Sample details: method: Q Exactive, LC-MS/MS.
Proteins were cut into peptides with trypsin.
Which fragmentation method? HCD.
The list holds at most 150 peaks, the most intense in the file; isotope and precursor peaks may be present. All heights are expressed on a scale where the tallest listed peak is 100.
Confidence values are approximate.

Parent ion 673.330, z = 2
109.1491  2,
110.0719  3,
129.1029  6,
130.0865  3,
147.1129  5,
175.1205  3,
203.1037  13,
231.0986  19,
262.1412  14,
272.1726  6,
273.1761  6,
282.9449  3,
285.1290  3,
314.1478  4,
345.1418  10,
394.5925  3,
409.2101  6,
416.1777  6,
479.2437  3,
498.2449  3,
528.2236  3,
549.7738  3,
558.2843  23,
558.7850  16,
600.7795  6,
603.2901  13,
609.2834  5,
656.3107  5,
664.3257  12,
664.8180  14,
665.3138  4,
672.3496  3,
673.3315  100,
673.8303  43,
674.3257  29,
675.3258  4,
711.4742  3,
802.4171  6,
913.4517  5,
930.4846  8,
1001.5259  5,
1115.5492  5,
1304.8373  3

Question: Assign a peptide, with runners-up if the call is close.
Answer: TENAQKAGHFDK
How sure: 99%
Other possibilities: -

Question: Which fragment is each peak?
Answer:
ion	m/z
y1	147.1129
y2	262.1412
y3	409.2101
y5	603.2901
y7	802.4171
y8	930.4846
y9	1001.5259
y10	1115.5492
y10++	558.2843
b2	231.0986
b3	345.1418
b4	416.1777
y1-H2O	129.1029
y1-NH3	130.0865
y6-H2O	656.3107
y8-NH3	913.4517
y10-NH3++	549.7738
a2	203.1037
parent-H2O++	664.3257
parent-NH3++	664.8180
parent++	673.3315
internal NAQ	314.1478
immonium H	110.0719
y10++ iso1	558.7850
parent-NH3++ iso1	665.3138
parent++ iso1	673.8303
parent++ iso2	674.3257

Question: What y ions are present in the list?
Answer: y1, y2, y3, y5, y7, y8, y9 and y10.

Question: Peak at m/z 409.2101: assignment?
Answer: The peak at m/z 409.2101 belongs to y3, i.e. the last 3 residues (FDK), charge 1+.